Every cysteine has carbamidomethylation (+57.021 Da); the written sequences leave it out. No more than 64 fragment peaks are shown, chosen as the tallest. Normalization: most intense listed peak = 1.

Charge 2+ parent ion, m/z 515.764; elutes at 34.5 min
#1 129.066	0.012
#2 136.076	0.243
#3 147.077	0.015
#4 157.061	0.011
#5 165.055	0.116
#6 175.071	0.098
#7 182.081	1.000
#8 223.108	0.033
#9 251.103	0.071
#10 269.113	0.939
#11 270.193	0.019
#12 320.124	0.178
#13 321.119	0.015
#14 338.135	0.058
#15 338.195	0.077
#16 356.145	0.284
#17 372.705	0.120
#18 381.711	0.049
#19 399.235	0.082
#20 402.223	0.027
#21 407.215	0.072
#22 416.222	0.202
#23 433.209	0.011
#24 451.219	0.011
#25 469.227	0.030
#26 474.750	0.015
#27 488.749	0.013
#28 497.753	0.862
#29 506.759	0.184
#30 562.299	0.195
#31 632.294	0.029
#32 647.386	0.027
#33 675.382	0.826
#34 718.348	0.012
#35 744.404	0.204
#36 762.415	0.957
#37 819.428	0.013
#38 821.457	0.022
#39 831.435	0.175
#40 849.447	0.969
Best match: RIEYLSSY - confident, 99%
Chemical formula: C47H71N11O15; Calculated mass: 1029.5131 Da; Explained intensity: 83%; Cleavages seen: 6 of 7; Order not fixed by the main ion series: R1-I2
Fragment matches:
182.081 y1
849.447 b7
762.415 b6
269.113 y2
675.382 b5
356.145 y3
136.076 imm Y
744.404 b6-H2O
416.222 b7-H2O^2
562.299 b4
506.759 p-H2O^2
831.435 b7-H2O
372.705 b6-H2O^2
175.071 internal SS
399.235 b3
338.195 b5^2
251.103 y2-H2O
338.135 y3-H2O
381.711 b6^2
469.227 y4
632.294 y5
647.386 a5
821.457 a7
270.193 b2
147.077 internal SS-CO
157.061 internal SS-H2O
451.219 y4-H2O

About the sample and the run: Experimental condition: run type: standard. Frag. method: HCD. No biological sample was used; the peptides were synthesised.